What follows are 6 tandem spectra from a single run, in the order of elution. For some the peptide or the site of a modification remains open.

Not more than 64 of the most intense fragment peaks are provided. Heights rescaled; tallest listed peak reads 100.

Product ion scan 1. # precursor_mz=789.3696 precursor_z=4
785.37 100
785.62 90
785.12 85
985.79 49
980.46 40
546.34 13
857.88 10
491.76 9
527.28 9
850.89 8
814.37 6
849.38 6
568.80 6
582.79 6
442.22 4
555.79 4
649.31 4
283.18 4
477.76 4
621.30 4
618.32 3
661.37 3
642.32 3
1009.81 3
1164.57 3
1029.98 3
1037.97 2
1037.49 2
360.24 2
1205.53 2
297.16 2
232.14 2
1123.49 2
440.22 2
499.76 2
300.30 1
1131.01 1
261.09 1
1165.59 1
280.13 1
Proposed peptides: unassigned

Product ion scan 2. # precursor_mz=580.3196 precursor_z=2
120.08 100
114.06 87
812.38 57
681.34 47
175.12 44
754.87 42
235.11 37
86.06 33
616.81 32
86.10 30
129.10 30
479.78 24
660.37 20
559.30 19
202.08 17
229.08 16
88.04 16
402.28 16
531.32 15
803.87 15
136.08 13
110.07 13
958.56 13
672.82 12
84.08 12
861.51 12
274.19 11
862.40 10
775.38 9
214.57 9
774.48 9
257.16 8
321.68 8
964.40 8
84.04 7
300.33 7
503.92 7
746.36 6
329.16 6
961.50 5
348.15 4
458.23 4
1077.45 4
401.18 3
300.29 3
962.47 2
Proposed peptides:
1) SNPSVSSLLQK [low, 60%]
2) none of these [low, 40%]
Explained peaks:
Q-NH3 immonium: 84.04
K-NH3 immonium: 84.08
L/I immonium: 86.10
y1-H2O: 129.10
b2: 202.08
y2-H2O: 257.16
y9++: 479.78
y7: 774.48
y8: 861.51
y9: 958.56

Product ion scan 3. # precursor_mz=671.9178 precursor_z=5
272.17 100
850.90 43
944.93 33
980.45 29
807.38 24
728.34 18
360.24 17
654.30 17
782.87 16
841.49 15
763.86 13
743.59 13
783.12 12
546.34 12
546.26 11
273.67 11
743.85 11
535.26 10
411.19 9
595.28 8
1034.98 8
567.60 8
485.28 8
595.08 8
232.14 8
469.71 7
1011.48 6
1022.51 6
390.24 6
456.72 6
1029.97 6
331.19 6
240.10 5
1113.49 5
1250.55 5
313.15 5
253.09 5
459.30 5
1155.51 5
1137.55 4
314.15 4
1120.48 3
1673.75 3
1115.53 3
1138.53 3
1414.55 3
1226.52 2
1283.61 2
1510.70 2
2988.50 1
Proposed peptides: unidentified

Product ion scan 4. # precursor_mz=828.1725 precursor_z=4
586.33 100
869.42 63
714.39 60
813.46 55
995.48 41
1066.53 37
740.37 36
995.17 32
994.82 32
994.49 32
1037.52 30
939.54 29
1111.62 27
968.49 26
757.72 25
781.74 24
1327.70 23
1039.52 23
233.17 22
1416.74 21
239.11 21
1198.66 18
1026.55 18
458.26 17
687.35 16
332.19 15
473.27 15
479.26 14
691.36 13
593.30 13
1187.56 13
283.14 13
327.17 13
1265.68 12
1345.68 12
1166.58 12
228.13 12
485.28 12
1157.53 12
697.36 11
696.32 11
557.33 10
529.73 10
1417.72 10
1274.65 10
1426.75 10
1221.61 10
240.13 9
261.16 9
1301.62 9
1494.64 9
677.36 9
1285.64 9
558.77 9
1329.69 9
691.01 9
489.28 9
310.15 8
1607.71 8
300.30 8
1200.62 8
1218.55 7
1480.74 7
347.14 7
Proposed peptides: no peptide assigned

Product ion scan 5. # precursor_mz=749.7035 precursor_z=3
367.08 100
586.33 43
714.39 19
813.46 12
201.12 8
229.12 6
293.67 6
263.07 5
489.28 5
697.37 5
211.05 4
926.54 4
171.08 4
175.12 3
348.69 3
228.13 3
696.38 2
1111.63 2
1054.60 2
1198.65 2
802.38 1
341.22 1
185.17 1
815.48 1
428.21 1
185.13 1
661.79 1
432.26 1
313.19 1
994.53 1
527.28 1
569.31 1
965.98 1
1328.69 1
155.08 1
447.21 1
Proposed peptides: unassigned

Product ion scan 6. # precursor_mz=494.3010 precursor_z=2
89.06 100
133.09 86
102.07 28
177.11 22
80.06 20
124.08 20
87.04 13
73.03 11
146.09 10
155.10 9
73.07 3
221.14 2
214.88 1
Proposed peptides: unidentified

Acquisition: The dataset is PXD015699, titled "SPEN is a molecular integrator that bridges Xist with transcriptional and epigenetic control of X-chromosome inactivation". The sample material stems from Mus musculus. Recorded for this sample: material: nuclear extract; extract: GFP-trap immunoprecipitate. Digest: trypsin. Tandem mass spectra were obtained on Q Exactive HF-X by means of HCD fragmentation.